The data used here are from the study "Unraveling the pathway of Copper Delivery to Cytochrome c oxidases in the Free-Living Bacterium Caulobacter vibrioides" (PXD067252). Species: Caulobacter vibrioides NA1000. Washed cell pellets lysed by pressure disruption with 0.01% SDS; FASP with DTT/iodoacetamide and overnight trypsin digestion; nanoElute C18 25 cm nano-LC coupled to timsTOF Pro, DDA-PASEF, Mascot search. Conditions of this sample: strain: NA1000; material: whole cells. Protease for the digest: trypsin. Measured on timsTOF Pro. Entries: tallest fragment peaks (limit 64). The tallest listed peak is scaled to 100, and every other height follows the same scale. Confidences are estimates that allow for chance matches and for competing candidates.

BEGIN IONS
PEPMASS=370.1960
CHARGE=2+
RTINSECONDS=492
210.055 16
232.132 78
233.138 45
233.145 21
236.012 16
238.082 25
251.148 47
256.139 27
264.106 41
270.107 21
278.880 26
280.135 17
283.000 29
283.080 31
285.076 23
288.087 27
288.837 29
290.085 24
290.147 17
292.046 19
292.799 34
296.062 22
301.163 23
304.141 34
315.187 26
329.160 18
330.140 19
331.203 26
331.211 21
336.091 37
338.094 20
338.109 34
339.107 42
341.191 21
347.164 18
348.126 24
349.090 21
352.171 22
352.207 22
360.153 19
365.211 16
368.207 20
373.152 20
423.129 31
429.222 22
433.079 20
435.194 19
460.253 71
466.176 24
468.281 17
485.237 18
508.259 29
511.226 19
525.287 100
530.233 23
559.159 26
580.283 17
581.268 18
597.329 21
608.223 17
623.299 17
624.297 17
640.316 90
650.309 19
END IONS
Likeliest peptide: VDGHVGR, probability 90%
Mods: none
Elemental formula: C30H50N12O10
Monoisotopic mass: 738.3773 Da
Precursor mass error: +0.2 ppm
Intensity explained: 14%
Bonds covered: 4 of 6
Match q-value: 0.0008
From protein: Dipeptide epimerase (CCNA_03211, A0A0H3CB18)
Protein's organism: Caulobacter vibrioides
Residues the ladder does not order: G3-H4, G6-R7
Matched peaks: 331.211 -> y3; 525.287 -> y5; 640.316 -> y6; 508.259 -> b5; 623.299 -> y6-17